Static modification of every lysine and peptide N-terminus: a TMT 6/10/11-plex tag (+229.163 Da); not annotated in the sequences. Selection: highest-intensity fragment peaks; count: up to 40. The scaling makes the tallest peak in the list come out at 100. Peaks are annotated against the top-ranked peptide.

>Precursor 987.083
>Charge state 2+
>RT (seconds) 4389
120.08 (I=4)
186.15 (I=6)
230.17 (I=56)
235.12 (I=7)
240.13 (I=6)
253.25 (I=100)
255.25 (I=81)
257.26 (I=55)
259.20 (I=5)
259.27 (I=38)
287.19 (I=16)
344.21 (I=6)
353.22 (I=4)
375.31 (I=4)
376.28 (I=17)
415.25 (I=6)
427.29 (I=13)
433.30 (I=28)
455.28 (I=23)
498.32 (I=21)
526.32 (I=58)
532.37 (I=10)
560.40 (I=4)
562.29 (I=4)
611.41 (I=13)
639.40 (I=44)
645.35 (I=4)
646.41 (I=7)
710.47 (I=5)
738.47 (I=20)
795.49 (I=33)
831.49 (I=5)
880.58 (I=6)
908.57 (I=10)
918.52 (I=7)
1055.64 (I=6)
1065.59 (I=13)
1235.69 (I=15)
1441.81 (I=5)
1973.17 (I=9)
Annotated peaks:
120.08 → imm F
230.17 → intact tag
240.13 → internal PAA
259.20 → a1
287.19 → b1
353.22 → internal PAAL
376.28 → y1
427.29 → a3
433.30 → y2
455.28 → b3
498.32 → a4
526.32 → b4
532.37 → y3
611.41 → a5
639.40 → b5
646.41 → y4
710.47 → a6
738.47 → b6
795.49 → b7
831.49 → y6
880.58 → a8
908.57 → b8
918.52 → y7
1055.64 → b9
1065.59 → y8
1235.69 → y10
1441.81 → b13
1973.17 → prec
Leading candidate: GPAALVGIFSGQNVGK, 65% or GPAALVGLFSGQNVGK, 35%
The I/L forms fit the peaks equally well.
Neutral mass: 1972.151 Da

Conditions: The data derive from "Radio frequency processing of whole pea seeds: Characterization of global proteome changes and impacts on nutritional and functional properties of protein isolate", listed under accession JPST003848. In terms of species, the sample is from Lathyrus oleraceus subsp. oleraceus. Experimental condition: material: seed protein isolate. Cleavage enzyme: trypsin. Spectra from Q Exactive.